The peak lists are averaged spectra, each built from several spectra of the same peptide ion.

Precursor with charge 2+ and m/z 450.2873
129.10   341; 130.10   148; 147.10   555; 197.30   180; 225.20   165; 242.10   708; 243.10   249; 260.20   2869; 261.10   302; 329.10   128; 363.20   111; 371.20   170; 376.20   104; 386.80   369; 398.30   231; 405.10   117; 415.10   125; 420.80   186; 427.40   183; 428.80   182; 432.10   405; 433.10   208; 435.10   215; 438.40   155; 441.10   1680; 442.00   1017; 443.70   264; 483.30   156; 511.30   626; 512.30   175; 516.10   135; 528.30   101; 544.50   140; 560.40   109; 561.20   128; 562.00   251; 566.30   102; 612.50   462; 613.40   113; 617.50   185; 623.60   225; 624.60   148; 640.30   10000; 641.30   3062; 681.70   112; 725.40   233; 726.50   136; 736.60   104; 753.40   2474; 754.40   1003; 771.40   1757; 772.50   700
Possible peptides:
  RLQLELK (prob. 0.60)
  something else (prob. 0.40)
Labelled peaks: 640.30: b5; 641.30: b5 13C; 260.20: y2; 753.40: b6; 441.10: p-H2O(2+); 754.40: b6 13C; 511.30: b4; 147.10: y1; 398.30: b3; 512.30: b4 13C

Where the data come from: Biological source: Schizosaccharomyces pombe. Ions fragmented via CID. Fragment m/z values are accurate only to about 0.5.